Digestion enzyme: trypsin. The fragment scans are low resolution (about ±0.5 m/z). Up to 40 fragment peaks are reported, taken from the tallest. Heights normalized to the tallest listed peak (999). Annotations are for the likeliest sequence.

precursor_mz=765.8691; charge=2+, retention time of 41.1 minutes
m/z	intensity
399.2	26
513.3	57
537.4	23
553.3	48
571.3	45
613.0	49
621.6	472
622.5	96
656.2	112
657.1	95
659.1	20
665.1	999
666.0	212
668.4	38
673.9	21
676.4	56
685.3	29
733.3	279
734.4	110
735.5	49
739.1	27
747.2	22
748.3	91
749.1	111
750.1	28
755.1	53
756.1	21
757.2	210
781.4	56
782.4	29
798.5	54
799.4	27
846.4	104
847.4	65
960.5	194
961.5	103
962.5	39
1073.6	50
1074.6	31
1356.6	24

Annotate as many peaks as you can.
399.2	y3 +SHR
513.3	y4 +N
676.4	y5 +Y
733.3	y6 +G
846.4	y7 +I
960.5	y8 +N
1073.6	y9 +L
537.4	y9++
621.6	y11++ +PA
665.1	y12++ +S
571.3	b6
685.3	b7 +N
798.5	b8 +I
1356.6	b13
553.3	b6-H2O
668.4	b7-NH3
781.4	b8-NH3
757.2	precursor-H2O++
734.4	y6 isotope
782.4	b8-NH3 isotope
799.4	b8 isotope
847.4	y7 isotope
961.5	y8 isotope
1074.6	y9 isotope

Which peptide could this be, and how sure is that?
  SDSPALNIGYNSHR 99%

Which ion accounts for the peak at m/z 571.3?
Identity of m/z 571.3: b6 - the first 6 residues (SDSPAL), charge 1+.

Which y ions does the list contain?
y3, y4, y5, y6, y7, y8, y9, y11 and y12.

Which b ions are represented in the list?
b6, b7, b8 and b13.